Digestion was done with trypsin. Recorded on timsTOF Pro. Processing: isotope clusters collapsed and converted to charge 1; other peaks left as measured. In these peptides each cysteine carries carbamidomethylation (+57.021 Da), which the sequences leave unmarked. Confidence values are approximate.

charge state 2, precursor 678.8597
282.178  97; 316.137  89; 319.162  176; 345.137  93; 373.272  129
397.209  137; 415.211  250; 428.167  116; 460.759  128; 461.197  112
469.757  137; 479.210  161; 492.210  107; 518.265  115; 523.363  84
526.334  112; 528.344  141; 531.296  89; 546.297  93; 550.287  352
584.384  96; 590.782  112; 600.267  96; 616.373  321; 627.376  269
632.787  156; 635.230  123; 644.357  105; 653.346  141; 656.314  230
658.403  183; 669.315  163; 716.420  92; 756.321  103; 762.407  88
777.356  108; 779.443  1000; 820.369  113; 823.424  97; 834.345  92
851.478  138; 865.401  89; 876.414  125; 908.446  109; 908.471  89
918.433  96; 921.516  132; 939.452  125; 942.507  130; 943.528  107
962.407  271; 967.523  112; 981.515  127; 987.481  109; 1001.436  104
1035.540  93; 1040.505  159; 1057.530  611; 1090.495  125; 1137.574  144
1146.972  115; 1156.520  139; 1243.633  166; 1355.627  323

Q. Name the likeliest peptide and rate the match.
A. LSVDYYNTLLR
How sure: secure

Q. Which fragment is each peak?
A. [(779.44, "y6"), (1057.53, "y8"), (616.37, "y5"), (415.21, "b4"), (1243.63, "y10"), (1040.51, "y8-NH3"), (397.21, "b4-H2O"), (942.51, "y7"), (282.18, "b3-H2O"), (762.41, "y6-NH3")]

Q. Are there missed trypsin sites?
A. None.

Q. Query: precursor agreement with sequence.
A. The error is -2.7 ppm relative to the theoretical m/z of 678.8615.

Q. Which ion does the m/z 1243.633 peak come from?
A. m/z 1243.633 is labelled y10, which refers to the last 10 residues (SVDYYNTLLR), charge 1+.